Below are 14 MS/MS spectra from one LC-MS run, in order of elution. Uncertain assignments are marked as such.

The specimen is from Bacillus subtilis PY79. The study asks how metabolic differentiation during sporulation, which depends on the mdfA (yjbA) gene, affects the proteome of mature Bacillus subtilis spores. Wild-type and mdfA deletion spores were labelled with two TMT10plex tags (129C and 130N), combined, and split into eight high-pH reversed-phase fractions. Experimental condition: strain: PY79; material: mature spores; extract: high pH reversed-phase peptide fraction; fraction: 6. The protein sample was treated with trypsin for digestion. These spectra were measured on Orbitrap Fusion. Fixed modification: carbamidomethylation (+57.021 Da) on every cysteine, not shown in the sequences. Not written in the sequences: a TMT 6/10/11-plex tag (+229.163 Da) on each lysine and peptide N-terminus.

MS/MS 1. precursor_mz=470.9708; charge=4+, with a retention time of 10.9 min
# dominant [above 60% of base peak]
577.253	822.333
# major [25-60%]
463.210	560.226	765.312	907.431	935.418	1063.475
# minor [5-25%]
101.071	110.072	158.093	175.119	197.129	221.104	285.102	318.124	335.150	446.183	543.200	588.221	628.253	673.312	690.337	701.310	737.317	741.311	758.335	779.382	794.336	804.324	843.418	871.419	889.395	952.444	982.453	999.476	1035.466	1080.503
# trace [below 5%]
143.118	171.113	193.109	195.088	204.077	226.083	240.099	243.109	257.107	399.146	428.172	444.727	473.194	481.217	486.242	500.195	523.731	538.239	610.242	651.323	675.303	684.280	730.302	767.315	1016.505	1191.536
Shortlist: none found

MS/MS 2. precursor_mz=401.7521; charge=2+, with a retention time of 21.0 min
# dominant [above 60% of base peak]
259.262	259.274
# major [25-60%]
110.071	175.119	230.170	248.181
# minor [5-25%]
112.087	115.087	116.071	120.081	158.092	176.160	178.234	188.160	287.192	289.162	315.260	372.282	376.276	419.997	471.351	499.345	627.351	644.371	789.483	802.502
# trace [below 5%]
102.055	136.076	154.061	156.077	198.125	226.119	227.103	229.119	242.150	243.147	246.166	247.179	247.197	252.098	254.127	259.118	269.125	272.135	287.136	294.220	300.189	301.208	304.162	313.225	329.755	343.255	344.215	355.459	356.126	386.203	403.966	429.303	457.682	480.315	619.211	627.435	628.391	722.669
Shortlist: no confident match

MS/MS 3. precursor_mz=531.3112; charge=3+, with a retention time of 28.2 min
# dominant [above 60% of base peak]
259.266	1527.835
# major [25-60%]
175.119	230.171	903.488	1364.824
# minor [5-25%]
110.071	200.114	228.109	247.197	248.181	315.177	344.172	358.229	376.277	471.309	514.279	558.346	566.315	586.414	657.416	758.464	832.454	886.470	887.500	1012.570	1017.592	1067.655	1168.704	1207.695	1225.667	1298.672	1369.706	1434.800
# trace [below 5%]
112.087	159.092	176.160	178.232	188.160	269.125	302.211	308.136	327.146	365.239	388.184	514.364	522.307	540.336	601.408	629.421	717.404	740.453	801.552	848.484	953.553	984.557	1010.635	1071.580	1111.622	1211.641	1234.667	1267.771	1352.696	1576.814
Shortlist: unassigned

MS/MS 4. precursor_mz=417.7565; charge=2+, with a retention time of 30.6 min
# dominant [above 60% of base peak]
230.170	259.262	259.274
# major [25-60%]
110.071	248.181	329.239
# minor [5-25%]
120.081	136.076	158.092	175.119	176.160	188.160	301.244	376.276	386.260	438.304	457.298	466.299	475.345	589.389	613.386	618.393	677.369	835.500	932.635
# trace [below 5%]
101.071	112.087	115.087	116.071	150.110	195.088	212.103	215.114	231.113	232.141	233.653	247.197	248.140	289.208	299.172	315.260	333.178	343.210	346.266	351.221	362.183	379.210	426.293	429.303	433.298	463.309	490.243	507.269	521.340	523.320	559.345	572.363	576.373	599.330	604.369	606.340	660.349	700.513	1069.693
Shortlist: no reliable match

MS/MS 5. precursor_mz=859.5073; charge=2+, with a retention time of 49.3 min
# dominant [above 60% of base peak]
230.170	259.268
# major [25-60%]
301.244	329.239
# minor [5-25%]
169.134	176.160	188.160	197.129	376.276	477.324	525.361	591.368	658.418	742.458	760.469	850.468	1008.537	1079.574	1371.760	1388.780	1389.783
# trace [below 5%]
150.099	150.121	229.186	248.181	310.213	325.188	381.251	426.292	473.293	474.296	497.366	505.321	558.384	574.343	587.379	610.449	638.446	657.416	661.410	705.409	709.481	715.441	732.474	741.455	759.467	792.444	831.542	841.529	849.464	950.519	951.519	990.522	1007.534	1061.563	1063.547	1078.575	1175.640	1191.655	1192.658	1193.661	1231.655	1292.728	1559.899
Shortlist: no reliable match
A peptide near this m/z would explain some peaks: VPVIAGTGSNNTK (2+), giving y1 376.276, b2 426.292, y2 477.324, b3 525.361, y3 591.368, b4 638.446, y4 705.409, b5 709.481, y5 792.444, y6 849.464, y8 1007.534, y9 1078.575, y10 1191.655

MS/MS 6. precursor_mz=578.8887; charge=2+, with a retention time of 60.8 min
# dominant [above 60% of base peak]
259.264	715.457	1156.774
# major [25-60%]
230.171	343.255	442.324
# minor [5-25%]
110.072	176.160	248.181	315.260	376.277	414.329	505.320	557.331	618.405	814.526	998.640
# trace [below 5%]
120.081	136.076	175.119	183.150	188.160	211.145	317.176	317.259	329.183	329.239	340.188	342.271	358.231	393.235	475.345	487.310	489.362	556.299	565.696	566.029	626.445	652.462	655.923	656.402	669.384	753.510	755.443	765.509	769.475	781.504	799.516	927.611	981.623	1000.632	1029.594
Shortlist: not identified

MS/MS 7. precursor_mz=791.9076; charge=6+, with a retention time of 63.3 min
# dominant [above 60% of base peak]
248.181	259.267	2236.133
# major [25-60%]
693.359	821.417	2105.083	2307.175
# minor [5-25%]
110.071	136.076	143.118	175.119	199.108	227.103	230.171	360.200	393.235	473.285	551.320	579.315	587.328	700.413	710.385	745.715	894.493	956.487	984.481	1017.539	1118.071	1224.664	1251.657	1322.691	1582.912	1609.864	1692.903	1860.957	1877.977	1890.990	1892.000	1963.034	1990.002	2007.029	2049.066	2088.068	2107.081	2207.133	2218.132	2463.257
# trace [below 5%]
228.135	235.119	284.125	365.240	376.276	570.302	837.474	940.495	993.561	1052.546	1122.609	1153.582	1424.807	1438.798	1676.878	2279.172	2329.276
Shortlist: no reliable match

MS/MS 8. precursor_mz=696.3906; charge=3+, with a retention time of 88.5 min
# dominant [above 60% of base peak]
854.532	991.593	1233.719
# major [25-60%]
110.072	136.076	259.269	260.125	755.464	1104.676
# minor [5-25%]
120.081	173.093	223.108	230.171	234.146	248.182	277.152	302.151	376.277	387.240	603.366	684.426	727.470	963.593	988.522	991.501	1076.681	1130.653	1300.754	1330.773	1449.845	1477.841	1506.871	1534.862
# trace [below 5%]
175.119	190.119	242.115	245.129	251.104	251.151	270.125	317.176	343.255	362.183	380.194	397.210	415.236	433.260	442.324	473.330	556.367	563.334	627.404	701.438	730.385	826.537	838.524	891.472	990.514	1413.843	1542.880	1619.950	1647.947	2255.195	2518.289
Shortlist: unidentified

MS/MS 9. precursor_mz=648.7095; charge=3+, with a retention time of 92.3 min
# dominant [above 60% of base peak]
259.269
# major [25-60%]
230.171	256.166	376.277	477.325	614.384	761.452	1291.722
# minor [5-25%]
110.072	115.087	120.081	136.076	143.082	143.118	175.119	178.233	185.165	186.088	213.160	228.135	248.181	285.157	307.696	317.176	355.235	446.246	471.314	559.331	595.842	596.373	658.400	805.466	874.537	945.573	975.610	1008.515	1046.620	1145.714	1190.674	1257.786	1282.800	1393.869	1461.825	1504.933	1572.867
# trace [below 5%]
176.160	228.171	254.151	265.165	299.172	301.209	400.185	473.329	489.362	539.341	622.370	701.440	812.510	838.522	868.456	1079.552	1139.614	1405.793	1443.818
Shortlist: not identified

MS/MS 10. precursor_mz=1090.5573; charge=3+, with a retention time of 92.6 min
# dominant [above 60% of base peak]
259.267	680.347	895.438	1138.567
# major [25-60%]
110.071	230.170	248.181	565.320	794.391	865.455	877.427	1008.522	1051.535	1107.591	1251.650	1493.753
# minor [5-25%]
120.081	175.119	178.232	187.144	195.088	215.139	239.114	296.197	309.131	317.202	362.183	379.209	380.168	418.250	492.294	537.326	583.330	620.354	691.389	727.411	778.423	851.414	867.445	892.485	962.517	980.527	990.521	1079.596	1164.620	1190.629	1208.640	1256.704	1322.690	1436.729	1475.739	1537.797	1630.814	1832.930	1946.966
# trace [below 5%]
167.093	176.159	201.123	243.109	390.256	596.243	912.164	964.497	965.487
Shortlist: not identified

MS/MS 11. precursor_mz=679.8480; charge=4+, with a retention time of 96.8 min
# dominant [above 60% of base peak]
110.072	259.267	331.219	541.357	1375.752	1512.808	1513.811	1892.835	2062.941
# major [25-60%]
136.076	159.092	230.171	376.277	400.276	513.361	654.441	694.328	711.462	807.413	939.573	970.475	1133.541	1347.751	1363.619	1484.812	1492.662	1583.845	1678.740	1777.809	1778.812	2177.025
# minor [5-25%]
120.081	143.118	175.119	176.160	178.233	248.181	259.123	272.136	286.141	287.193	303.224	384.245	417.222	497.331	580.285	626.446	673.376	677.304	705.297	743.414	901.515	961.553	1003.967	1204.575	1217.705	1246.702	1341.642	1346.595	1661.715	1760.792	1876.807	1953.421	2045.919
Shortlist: unassigned

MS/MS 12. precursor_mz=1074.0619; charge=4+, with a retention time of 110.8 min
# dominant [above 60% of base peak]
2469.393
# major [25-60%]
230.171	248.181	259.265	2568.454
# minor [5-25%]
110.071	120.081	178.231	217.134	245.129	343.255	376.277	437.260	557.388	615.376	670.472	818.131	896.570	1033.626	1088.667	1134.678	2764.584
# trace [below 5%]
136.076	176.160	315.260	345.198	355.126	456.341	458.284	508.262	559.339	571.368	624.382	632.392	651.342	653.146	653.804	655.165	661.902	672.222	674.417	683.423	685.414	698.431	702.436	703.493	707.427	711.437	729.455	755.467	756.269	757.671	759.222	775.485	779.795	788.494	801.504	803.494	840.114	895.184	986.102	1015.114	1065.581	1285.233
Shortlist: no confident match

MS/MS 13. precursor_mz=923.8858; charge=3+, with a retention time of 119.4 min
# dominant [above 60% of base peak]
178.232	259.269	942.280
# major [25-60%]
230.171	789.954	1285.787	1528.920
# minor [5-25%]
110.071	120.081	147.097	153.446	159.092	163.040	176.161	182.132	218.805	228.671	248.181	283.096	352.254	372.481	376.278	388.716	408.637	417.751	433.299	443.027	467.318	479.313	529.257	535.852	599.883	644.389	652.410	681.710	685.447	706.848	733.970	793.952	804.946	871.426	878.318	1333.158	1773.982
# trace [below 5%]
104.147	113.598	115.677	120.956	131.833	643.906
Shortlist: not identified

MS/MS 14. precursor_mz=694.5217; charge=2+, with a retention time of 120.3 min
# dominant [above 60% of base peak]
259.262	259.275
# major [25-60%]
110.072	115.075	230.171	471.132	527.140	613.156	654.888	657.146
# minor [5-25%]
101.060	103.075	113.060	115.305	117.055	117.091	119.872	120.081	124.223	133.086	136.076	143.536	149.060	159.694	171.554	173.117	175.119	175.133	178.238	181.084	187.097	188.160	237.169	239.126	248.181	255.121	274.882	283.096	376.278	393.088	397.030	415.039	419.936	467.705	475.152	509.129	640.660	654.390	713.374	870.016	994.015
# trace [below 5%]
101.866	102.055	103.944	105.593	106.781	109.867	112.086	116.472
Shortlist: not identified